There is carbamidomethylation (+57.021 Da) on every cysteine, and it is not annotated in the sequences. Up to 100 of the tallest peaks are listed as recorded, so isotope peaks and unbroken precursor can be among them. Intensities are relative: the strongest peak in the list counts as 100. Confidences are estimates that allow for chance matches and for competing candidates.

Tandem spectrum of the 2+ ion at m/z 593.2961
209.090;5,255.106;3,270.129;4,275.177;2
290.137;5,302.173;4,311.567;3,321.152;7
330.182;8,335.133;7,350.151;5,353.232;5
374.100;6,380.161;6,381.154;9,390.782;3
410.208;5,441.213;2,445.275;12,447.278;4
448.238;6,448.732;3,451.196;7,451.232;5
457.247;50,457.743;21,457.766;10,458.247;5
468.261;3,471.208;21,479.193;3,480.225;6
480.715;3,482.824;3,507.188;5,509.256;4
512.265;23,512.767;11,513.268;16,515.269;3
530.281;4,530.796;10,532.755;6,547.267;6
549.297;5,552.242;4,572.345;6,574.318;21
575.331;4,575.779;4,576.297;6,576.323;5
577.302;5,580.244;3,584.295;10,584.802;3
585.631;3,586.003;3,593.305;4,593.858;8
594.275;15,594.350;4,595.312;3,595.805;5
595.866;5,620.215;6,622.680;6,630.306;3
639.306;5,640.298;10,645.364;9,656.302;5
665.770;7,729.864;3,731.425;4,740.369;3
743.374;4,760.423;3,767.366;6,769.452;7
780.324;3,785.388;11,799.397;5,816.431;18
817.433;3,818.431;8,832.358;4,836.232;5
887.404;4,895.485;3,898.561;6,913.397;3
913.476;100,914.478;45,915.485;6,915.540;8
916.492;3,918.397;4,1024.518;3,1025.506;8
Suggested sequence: GSQPGNAEGLQK
How sure: high
PTMs: none
Molecular formula: C48H80N16O19
Theoretical neutral mass: 1184.5786 Da
Intensity explained: 43%
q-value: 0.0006
Protein's organism: Ovis aries
Order not fixed by the main ion series: G1-Q3, G5-N6, G9-L10, Q11-K12
Peaks accounted for:
ion	m/z
b3-H2O+	255.11
y2+	275.18
y4+	445.28
y9-H2O++	448.24
y9-NH3++	448.73
y9++	457.25
y10-H2O++	512.27
y10-H2O++ iso1	512.77
y5+	574.32
prec-H2O++	584.30
prec++	593.31
y6+	645.36
b9-H2O+	780.32
y8-NH3+	799.40
y8+	816.43
y8+ iso1	817.43
y9-H2O+	895.49
y9+	913.48
y9+ iso1	914.48
y9+ iso2	915.49
y9+ iso3	916.49
y10-NH3+	1024.52

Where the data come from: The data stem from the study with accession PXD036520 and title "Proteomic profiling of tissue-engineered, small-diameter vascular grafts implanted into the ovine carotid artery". The origin of the sample is Ovis aries. Proteins were cut into peptides with trypsin. Acquisition was done on timsTOF Pro.